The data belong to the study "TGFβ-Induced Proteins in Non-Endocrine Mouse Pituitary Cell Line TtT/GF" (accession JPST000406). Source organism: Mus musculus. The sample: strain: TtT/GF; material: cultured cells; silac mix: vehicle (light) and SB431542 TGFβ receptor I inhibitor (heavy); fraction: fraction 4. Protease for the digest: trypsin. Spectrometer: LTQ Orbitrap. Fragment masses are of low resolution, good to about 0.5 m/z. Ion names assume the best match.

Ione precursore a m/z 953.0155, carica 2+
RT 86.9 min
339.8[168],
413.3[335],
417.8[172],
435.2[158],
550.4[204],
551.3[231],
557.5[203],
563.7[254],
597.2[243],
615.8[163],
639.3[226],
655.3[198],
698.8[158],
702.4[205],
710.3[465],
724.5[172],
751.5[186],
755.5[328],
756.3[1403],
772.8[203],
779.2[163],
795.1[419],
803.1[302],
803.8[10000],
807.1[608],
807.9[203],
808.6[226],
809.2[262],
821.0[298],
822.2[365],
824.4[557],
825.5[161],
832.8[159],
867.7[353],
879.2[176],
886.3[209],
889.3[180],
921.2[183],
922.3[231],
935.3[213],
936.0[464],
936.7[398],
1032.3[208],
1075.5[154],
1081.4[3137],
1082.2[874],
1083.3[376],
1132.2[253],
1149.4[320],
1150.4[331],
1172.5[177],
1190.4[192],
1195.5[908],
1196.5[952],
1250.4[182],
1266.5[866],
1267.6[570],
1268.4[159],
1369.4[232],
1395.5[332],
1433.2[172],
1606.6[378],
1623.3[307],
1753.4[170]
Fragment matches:
413.3 → y3+ +FLK[Label:13C(6)]
655.3 → y5+ +NQ
756.3 → y6+ +T
1081.4 → y9+ +PEV
1195.5 → y10+ +N
1266.5 → y11+ +A
1395.5 → y12+ +E
803.8 → y14++ +PL
639.3 → b5+
710.3 → b6+ +A
824.4 → b7+ +N
1149.4 → b10+ +PEV
807.1 → b7-NH3+
1032.3 → b9-H2O+
825.5 → b7+ isotope
1267.6 → y11+ isotope
Potential peptides:
  WLPLEANPEVTNQFLK[Label:13C(6)]	0.99
PTMs: a heavy SILAC label on K16
Chemical formula: C83[13C]6H135N21O25
Mass error: +1.3 ppm
Observed mass: 1904.016 Da
Stretches of unproven order: W1-L2, P3-L4, P8-V10, N12-Q13, F14-K16